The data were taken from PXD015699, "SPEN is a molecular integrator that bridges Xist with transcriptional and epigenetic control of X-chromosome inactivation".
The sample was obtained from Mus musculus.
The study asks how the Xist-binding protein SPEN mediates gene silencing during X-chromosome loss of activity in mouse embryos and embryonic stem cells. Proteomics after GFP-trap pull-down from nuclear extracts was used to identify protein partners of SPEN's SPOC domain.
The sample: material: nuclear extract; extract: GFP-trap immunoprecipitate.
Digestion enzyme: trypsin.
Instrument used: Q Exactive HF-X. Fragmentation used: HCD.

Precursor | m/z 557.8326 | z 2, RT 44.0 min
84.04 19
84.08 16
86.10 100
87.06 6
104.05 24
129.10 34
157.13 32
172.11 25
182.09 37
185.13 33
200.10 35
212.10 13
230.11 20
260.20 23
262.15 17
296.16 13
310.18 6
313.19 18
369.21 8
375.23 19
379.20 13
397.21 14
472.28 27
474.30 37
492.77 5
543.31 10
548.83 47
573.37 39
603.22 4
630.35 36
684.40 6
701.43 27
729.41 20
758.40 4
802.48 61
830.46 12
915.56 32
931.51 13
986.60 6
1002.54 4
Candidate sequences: {"QAITQVVISR": "very strong"}
Molecular formula: C48H87N15O15; Bonds covered: 8 of 9; Source protein: Sideroflexin-1 (Sfxn1, Q99JR1); Location: 224-233; Protein's organism: Mus musculus; Stretches of unproven order: S9-R10
Identified fragments: {"84.04": "immonium Q-NH3", "86.10": "immonium L/I", "157.13": "int(AI-CO)", "172.11": "a2", "182.09": "b2-H2O", "185.13": "int(AI)", "200.10": "b2", "212.10": "int(TQ-H2O)", "230.11": "int(TQ)", "262.15": "y2", "296.16": "b3-NH3", "313.19": "b3", "375.23": "y3", "397.21": "b4-NH3", "474.30": "y4", "548.83": "parent-H2O++", "573.37": "y5", "684.40": "y6-NH3", "701.43": "y6", "802.48": "y7", "915.56": "y8", "986.60": "y9"}